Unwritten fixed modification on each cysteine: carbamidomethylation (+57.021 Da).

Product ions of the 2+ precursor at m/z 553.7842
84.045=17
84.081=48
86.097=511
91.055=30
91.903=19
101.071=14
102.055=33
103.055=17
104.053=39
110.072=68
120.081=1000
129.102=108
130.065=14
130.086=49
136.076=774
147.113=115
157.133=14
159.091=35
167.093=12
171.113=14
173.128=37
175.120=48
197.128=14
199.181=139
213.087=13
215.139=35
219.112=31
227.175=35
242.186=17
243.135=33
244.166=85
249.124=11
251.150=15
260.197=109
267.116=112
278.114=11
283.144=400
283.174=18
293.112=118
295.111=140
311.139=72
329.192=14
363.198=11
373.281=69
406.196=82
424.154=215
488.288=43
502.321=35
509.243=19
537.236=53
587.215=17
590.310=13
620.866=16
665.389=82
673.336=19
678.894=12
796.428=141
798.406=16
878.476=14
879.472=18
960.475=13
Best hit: FYMYEILK (0.50); alternatively FYMYELLK (0.50)
The sequence fits with Ile and with Leu.
Ion assignments, taking the likeliest candidate: immonium E-18 (84.045); immonium K-17 (84.081); immonium L/I (86.097); immonium E (102.055); immonium M (104.053); immonium F (120.081); y(1)-18 (129.102); y(1)-17 (130.086); immonium Y (136.076); y(1) (147.113); int IL-28 (199.181); int EI-28 (215.139); int IL (227.175); y(2)-18 (242.186); int EI (243.135); y(2) (260.197); int YM-28 (267.116); a(2) (283.144); int YE (293.112); int YM (295.111); b(2) (311.139); y(3) (373.281); int YEI (406.196); int MYE (424.154); y(4) (502.321); int MYEI (537.236); int YMYE (587.215); y(5) (665.389); y(6) (796.428)

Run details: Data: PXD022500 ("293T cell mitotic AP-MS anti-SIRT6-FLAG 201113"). organism=Homo sapiens. The protein sample was treated with trypsin for digestion. Acquired on Q Exactive HF with HCD.